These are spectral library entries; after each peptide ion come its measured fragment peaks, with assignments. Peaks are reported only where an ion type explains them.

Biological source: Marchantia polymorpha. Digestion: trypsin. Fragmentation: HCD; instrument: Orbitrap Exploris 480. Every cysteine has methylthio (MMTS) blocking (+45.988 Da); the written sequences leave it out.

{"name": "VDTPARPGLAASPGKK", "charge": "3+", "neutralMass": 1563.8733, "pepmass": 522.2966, "productMz": [129.102, 130.086, 147.113, 187.108, 215.102, 275.207, 283.176, 316.150, 325.198, 417.250, 429.281, 499.287, 516.315, 576.845, 587.352, 616.367, 616.863, 625.371, 658.385, 666.896, 675.895, 724.405, 733.408, 925.544], "y": [54, 18, 30, 28, 52, 4, 31, 5, 5, 21, 27, 7, 10, 15, 6, 5, 8, 100, 6, 8, 50, 25, 50, 9], "ion": ["y1-H2O", "y1-NH3", "y1", "a2", "b2", "y2", "int PGK", "b3", "int PAR", "y13³⁺", "y4", "y5-NH3", "y5", "y12²⁺", "y6", "y13-H2O²⁺", "y13-NH3²⁺", "y13²⁺", "y7", "y14-H2O²⁺", "y14²⁺", "y15-H2O²⁺", "y15²⁺", "y10"]}
Posterior probability: 0.99

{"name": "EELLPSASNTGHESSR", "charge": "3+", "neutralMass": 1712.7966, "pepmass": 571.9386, "productMz": [131.081, 157.097, 159.076, 167.081, 175.119, 185.092, 199.180, 215.139, 227.175, 231.097, 238.118, 241.082, 243.133, 246.108, 256.129, 259.092, 262.150, 308.144, 336.656, 343.161, 349.183, 354.165, 372.176, 387.180, 444.202, 457.205, 478.225, 478.712, 479.203, 487.717, 514.229, 523.236, 557.746, 566.751, 597.269, 606.273, 606.768, 615.278, 663.312, 671.820, 672.305, 755.341, 773.352, 869.391, 870.372, 887.394, 956.409, 957.405, 974.427, 1027.455, 1028.443, 1045.464, 1114.486, 1115.473, 1132.496, 1229.546], "y": [5, 19, 7, 17, 9, 20, 9, 3, 3, 28, 14, 20, 3, 2, 10, 82, 3, 3, 2, 5, 13, 24, 28, 2, 4, 3, 13, 3, 3, 14, 5, 20, 9, 31, 4, 13, 19, 100, 2, 4, 34, 2, 22, 2, 3, 20, 3, 4, 33, 2, 2, 26, 4, 5, 37, 7], "ion": ["int SA-CO", "int PS-CO", "int SA", "int PS-H2O", "y1", "int PS", "int LL-CO", "int EL-CO", "int LL", "a2", "int PSA-H2O", "b2-H2O", "int EL", "int SAS", "int PSA", "b2", "y2", "y5²⁺", "y6²⁺", "int PSAS", "y3", "b3-H2O", "b3", "y7²⁺", "y8²⁺", "int PSASN", "y4", "y9-H2O²⁺", "y9-NH3²⁺", "y9²⁺", "y10-H2O²⁺", "y10²⁺", "y11-H2O²⁺", "y11²⁺", "y5-H2O", "y12-H2O²⁺", "y12-NH3²⁺", "y5", "y13-NH3²⁺", "y13²⁺", "y6", "y7-H2O", "y7", "y8-H2O", "y8-NH3", "y8", "y9-H2O", "y9-NH3", "y9", "y10-H2O", "y10-NH3", "y10", "y11-H2O", "y11-NH3", "y11", "y12"]}
Posterior probability: 0.99

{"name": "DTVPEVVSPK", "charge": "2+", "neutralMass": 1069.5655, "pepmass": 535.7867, "productMz": [129.102, 130.086, 147.113, 173.128, 185.092, 189.087, 197.128, 199.071, 199.107, 199.144, 201.123, 217.081, 226.154, 227.102, 227.139, 244.165, 256.165, 298.139, 313.186, 326.170, 331.197, 369.212, 378.218, 395.191, 412.255, 413.202, 425.238, 427.751, 430.265, 512.271, 529.333, 609.322, 640.362, 658.375, 737.419, 755.428, 854.496], "y": [20, 5, 11, 2, 4, 20, 2, 34, 6, 4, 2, 30, 3, 21, 2, 17, 2, 24, 7, 19, 24, 2, 49, 3, 2, 7, 6, 3, 9, 15, 16, 2, 2, 17, 3, 100, 6], "ion": ["y1-H2O", "y1-NH3", "y1", "int TV-CO", "int SP", "a2", "int VP", "b2-H2O", "int PE-CO", "int VV", "int TV", "b2", "y2-H2O", "int PE", "y2-NH3", "y2", "y5-H2O²⁺", "b3-H2O", "y3-H2O", "int VPE", "y3", "y7-H2O²⁺", "y7²⁺", "b4-H2O", "y4-H2O", "b4", "int VPEV", "y8²⁺", "y4", "int PEVVS", "y5", "int PEVVSP", "y6-H2O", "y6", "y7-H2O", "y7", "y8"]}
Posterior probability: 0.99

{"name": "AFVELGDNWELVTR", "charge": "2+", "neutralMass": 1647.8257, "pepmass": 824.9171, "productMz": [120.081, 159.091, 175.119, 191.118, 201.123, 215.139, 219.112, 219.149, 225.123, 229.118, 243.134, 247.144, 276.166, 286.139, 318.181, 342.201, 375.234, 376.185, 419.227, 447.223, 488.318, 593.298, 617.361, 803.441, 900.457, 917.483, 1032.509, 1071.520, 1072.503, 1089.531, 1185.590, 1202.614, 1313.647, 1331.657, 1430.724], "y": [25, 8, 10, 43, 8, 6, 63, 6, 2, 23, 3, 4, 13, 2, 24, 3, 9, 4, 10, 12, 13, 2, 12, 10, 2, 28, 16, 2, 4, 100, 2, 52, 8, 39, 14], "ion": ["immonium F", "immonium W", "y1", "a2", "int VT", "int EL-CO", "b2", "int FV-CO", "int EL-H2O", "int VE", "int EL", "int FV", "y2", "int LGD", "b3", "int VEL", "y3", "int FVE", "a4", "b4", "y4", "y10-NH3²⁺", "y5", "y6", "y7-NH3", "y7", "y8", "y9-H2O", "y9-NH3", "y9", "y10-NH3", "y10", "y11-H2O", "y11", "y12"]}
Posterior probability: 0.99

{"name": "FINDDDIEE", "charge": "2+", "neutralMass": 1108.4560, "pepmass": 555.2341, "productMz": [120.081, 130.050, 148.060, 201.123, 202.082, 215.139, 228.134, 229.118, 230.077, 231.061, 233.164, 243.135, 259.092, 261.159, 277.102, 343.161, 344.145, 345.103, 346.087, 375.202, 458.187, 459.172, 460.130, 490.229, 588.228, 605.256, 692.291, 702.267, 703.255, 720.282, 962.401], "y": [32, 44, 100, 4, 2, 2, 3, 4, 18, 2, 33, 4, 61, 14, 5, 2, 3, 9, 10, 8, 3, 2, 50, 4, 3, 6, 2, 3, 7, 23, 3], "ion": ["immonium F", "y1-H2O", "y1", "int DI-CO", "int ND-CO", "int IE-CO", "int IN", "int DI", "int ND", "int DD", "a2", "int IE", "y2-H2O", "b2", "y2", "int IND", "int DDI", "int NDD", "int DDD", "b3", "int INDD", "int DDDI", "int NDDD", "b4", "b5-NH3", "b5", "a6", "b6-H2O", "b6-NH3", "b6", "b8"]}
Posterior probability: 0.99

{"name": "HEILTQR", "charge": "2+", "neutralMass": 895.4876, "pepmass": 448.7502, "productMz": [158.092, 175.119, 197.129, 215.139, 230.113, 239.113, 249.097, 267.108, 286.151, 362.181, 380.193, 387.198, 404.225, 439.744, 493.278, 500.279, 517.308, 576.315, 630.392, 741.425, 742.411, 759.435], "y": [5, 34, 3, 4, 6, 43, 17, 62, 7, 10, 13, 8, 11, 5, 3, 4, 27, 5, 97, 6, 4, 100], "ion": ["y1-NH3", "y1", "int LT-H2O", "int LT", "int TQ", "a2", "b2-H2O", "b2", "y2-NH3", "b3-H2O", "b3", "y3-NH3", "y3", "p-H2O²⁺", "b4", "y4-NH3", "y4", "b5-H2O", "y5", "y6-H2O", "y6-NH3", "y6"]}
Posterior probability: 0.99